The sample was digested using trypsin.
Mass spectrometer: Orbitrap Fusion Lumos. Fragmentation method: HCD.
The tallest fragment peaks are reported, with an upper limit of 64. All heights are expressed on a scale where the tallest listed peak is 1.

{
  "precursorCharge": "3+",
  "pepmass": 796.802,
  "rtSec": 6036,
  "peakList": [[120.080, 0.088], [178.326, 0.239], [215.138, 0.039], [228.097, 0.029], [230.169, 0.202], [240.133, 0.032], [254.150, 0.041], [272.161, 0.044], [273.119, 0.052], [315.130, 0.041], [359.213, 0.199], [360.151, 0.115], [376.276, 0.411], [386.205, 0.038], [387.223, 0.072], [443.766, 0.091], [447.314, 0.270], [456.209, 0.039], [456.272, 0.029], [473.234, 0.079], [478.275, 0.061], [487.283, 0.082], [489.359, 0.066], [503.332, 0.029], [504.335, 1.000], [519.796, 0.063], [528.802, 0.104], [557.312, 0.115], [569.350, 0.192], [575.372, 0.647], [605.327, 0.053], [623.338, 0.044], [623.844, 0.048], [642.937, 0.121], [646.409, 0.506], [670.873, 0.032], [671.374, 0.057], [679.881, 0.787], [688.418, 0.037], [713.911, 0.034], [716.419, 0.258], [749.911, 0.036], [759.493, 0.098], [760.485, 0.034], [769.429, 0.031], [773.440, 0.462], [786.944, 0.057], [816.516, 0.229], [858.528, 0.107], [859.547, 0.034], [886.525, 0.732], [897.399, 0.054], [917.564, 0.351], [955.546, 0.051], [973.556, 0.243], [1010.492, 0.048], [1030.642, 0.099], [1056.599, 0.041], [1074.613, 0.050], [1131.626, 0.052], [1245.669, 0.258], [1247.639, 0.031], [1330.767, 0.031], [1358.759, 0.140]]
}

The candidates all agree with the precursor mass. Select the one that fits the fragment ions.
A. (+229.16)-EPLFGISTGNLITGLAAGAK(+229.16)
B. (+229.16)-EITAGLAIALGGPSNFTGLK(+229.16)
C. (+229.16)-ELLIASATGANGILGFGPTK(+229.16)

Answer A: (+229.16)-EPLFGISTGNLITGLAAGAK(+229.16). Totals of matched b and y ions: 19 for A, 3 for B and 2 for C.

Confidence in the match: very high, 99%
Fragment ions:
- 120.080: imm(F)
- 215.138: internal IT
- 230.169: cleaved tag
- 254.150: internal ITG-H2O
- 272.161: internal ITG
- 273.119: internal TGN
- 359.213: b_1
- 360.151: internal STGN
- 376.276: y_1
- 386.205: internal TGNL
- 447.314: y_2
- 504.335: y_3
- 569.350: b_3
- 575.372: y_4
- 646.409: y_5
- 716.419: b_4
- 759.493: y_6
- 773.440: b_5
- 816.516: y_7
- 858.528: a_6
- 886.525: b_6
- 917.564: y_8
- 955.546: b_7-H2O
- 973.556: b_7
- 1030.642: y_9
- 1056.599: b_8-H2O
- 1074.613: b_8
- 1131.626: b_9
- 1245.669: b_10
- 1330.767: a_11
- 1358.759: b_11